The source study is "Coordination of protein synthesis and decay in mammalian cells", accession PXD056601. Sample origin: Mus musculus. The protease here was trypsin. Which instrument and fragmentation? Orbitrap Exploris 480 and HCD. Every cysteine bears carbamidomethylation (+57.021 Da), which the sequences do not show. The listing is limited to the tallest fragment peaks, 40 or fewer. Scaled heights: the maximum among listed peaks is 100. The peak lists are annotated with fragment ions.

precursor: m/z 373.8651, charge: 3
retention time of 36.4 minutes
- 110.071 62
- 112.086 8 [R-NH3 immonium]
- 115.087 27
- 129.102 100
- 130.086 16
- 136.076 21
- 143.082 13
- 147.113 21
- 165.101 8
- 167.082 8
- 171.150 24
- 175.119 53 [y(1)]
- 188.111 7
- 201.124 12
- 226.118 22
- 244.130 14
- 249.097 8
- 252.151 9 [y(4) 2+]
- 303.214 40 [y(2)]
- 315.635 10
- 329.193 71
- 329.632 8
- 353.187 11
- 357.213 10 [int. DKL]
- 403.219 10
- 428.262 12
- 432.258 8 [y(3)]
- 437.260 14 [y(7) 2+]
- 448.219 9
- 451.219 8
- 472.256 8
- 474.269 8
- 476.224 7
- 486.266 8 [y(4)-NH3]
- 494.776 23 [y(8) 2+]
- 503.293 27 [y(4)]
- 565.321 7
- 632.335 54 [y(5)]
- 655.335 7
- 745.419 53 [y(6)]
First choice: MDKLEAEKR
Confidence: very strong
Modifications: none; Molecular formula: C46H82N14O16S; Monoisotopic mass: 1118.5754 Da; Share of listed intensity explained: 36%; Cleavages seen: 8 of 8; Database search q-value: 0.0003; From protein: Coiled-coil domain-containing protein 6 (Ccdc6, D3YZP9); Organism: Mus musculus; Residues whose order the peaks leave open: none